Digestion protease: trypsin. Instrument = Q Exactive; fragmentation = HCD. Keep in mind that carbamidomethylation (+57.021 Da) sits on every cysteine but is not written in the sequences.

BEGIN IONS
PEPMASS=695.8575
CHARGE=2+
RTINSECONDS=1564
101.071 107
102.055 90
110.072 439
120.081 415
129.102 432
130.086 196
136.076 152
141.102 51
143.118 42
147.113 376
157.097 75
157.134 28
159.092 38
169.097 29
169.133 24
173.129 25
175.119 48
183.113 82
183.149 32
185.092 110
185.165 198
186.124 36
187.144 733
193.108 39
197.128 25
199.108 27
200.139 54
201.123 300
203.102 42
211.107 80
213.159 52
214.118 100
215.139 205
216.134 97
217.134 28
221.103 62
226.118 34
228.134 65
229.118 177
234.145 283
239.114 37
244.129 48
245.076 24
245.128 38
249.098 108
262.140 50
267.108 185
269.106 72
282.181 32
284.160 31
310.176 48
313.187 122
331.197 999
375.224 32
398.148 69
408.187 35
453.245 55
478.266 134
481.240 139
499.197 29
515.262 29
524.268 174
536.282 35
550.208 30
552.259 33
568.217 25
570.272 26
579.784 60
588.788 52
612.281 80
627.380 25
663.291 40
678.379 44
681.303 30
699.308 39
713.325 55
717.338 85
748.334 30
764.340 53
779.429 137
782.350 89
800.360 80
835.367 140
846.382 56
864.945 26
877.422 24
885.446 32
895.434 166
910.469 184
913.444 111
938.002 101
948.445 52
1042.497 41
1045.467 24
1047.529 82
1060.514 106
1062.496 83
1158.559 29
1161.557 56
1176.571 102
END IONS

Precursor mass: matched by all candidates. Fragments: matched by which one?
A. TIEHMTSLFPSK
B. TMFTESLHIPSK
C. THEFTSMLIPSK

(A)
Per candidate, the matched b and y ions number 18 for A, 4 for B and 5 for C.

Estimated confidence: 0.99
Explained peaks: 102.055 = immonium E; 110.072 = immonium H; 120.081 = immonium F; 129.102 = y1-H2O; 130.086 = y1-NH3; 147.113 = y1; 157.097 = int. PS-CO; 173.129 = int. SL-CO; 183.113 = int. SL-H2O; 185.092 = int. PS; 187.144 = a2; 197.128 = b2-H2O; 201.123 = int. SL; 215.139 = b2; 216.134 = y2-H2O; 217.134 = int. FP-CO; 234.145 = y2; 239.114 = int. EH-CO; 245.128 = int. FP; 249.098 = int. EH-H2O; 267.108 = int. EH; 269.106 = int. HM; 313.187 = y3-H2O; 331.197 = y3; 398.148 = int. EHM; 453.245 = a4; 478.266 = y4; 481.240 = b4; 499.197 = int. EHMT; 515.262 = y9-H2O 2+; 524.268 = y9 2+; 579.784 = y10-H2O 2+; 588.788 = y10 2+; 612.281 = b5; 678.379 = y6; 713.325 = b6; 779.429 = y7; 782.350 = b7-H2O; 800.360 = b7; 885.446 = a8; 895.434 = b8-H2O; 910.469 = y8; 913.444 = b8; 1042.497 = b9-H2O; 1047.529 = y9; 1060.514 = b9; 1158.559 = y10-H2O; 1176.571 = y10